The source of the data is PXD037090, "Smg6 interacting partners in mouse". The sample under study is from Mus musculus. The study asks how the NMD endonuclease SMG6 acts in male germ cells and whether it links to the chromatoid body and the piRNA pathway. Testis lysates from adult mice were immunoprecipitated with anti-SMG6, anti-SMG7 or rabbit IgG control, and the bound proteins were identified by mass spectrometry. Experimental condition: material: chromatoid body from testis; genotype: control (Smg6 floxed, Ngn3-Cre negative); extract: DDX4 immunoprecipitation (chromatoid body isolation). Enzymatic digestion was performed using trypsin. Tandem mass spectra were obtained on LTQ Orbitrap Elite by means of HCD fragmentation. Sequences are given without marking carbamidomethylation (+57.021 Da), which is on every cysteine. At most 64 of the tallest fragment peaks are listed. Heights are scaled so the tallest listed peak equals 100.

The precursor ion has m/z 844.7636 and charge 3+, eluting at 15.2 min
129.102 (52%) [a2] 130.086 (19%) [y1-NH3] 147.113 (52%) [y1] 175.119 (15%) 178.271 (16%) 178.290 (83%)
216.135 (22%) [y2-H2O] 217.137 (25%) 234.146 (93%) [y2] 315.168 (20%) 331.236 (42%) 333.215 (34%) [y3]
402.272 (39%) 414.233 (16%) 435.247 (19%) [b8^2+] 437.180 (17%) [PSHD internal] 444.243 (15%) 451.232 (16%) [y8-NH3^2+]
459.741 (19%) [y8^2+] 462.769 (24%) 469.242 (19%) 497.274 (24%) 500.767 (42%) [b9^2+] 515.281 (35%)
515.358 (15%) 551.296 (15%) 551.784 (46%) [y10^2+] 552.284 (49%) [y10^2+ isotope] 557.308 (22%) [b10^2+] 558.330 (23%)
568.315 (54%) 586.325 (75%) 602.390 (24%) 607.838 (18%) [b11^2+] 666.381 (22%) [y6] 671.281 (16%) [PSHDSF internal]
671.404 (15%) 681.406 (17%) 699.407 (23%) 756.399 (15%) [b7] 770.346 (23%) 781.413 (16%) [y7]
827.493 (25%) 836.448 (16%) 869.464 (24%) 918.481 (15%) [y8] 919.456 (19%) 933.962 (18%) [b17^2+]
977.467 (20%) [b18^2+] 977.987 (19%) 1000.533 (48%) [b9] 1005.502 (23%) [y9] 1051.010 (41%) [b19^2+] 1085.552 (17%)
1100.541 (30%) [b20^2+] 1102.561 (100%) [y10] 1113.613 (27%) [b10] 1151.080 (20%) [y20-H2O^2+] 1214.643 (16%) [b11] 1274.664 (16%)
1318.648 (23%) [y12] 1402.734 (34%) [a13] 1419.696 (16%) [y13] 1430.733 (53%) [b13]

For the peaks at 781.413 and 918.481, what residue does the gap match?
The two peaks differ by 137.068; this matches histidine (H), residue mass 137.059.

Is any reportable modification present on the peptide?
No.

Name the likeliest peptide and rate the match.
GVGKREEIMITSEPSHDSFVVSK
Confidence in the match: confident

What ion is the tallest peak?
At m/z 1102.561: y10, corresponding to the last 10 residues (PSHDSFVVSK), charge 1+.

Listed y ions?
y1, y2, y3, y6, y7, y8, y9, y10, y12 and y13.

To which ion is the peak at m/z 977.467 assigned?
Assignment for m/z 977.467: b18^2+, i.e. the first 18 residues (GVGKREEIMITSEPSHDS), charge 2+.

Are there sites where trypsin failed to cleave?
The count is 2, after K4 and R5.